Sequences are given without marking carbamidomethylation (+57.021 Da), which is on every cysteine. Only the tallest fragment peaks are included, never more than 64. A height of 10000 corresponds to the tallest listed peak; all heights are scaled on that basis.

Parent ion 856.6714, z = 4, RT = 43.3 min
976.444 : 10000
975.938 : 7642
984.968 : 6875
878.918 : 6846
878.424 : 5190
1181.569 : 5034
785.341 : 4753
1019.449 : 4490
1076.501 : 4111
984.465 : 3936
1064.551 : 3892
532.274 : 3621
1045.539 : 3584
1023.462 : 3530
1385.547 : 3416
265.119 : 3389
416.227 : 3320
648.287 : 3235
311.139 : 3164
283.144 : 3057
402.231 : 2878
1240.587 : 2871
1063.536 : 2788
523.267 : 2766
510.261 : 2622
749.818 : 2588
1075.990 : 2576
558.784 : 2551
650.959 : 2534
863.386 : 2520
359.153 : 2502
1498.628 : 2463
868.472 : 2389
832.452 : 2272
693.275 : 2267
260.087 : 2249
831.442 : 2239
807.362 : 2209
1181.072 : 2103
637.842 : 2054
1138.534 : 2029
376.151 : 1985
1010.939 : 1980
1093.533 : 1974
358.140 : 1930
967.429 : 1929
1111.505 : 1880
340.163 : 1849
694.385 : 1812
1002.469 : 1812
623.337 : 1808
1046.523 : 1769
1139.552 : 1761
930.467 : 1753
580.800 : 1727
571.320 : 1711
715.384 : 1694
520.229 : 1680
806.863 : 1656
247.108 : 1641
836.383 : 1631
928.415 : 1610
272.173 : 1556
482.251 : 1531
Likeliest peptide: VSIHSLGHMTPILSPQNLLSCDTHHQQGCR
P(correct): 0.90
Modified residues: only the fixed ones
Matched intensity: 51%
Backbone bonds with an ion: 14 of 29
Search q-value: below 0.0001
Protein's organism: Mus musculus
Order not fixed by the main ion series: V1-G7, M9-T10, P15-Q16, N17-L18, S20-D22, T23-H24, Q27-R30
Assigned peaks: int. PQN = 340.163; b8(2+) = 416.227; y4 = 520.229; b10-H2O(2+) = 523.267; b10(2+) = 532.274; b11(2+) = 580.800; y5 = 648.287; y16(3+) = 650.959; y11(2+) = 693.275; b7 = 694.385; y12(2+) = 749.818; y6 = 785.341; b8 = 831.442; b8+i = 832.452; y14(2+) = 863.386; y16-NH3(2+) = 967.429; y16(2+) = 975.938; y16(2+)+i = 976.444; y17-NH3(2+) = 1010.939; y17(2+) = 1019.449; y8 = 1023.462; b10-H2O = 1045.539; b10 = 1063.536; y18(2+) = 1075.990; y18(2+)+i = 1076.501; y20(2+) = 1181.072; y20(2+)+i = 1181.569; y11 = 1385.547; y12 = 1498.628

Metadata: organism=Mus musculus. Experimental condition: strain: GAN-KP gastric cancer cells; material: extracellular vesicles from conditioned medium. The proteins were cleaved with trypsin. Acquisition instrument: Q Exactive.